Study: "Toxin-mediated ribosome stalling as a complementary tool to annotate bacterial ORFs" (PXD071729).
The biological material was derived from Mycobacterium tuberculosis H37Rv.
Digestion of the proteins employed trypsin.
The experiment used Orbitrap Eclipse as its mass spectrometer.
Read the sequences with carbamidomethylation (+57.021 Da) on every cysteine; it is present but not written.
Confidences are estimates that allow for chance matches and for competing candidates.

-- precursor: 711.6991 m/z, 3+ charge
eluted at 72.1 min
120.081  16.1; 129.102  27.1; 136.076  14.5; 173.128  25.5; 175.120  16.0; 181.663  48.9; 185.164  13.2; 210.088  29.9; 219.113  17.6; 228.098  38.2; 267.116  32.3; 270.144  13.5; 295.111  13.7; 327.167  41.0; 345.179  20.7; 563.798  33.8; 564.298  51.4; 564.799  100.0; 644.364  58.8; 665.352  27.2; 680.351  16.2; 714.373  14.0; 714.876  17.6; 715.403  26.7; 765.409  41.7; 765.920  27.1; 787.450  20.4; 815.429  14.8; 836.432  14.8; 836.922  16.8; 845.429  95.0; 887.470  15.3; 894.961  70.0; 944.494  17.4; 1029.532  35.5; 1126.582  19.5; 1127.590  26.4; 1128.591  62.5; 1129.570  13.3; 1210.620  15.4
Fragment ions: [(129.10, "y1-H2O"), (228.10, "b3-H2O"), (327.17, "b4-H2O"), (345.18, "b4"), (644.36, "y6"), (665.35, "y13²⁺"), (714.88, "y14²⁺"), (765.41, "y15²⁺"), (836.43, "y16-H2O²⁺"), (836.92, "y16-NH3²⁺"), (845.43, "y16²⁺"), (887.47, "y8"), (894.96, "y17²⁺"), (944.49, "y18²⁺"), (1029.53, "y20-H2O²⁺"), (1210.62, "y12-H2O")]
Plausible peptides:
1. GSTVVCTVTGNGLKDPDTALK, 90%
Modifications: only the fixed ones; Formula: C89H153N25O33S; Mass error: -1.3 ppm; Explained intensity: 45%; Cleavages seen: 8 of 20; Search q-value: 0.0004; Protein match: Threonine synthase (thrC, P9WG59); Protein positions: 318-338; Residues whose order the peaks leave open: G1-T3, T9-L13, K14-D15, P16-K21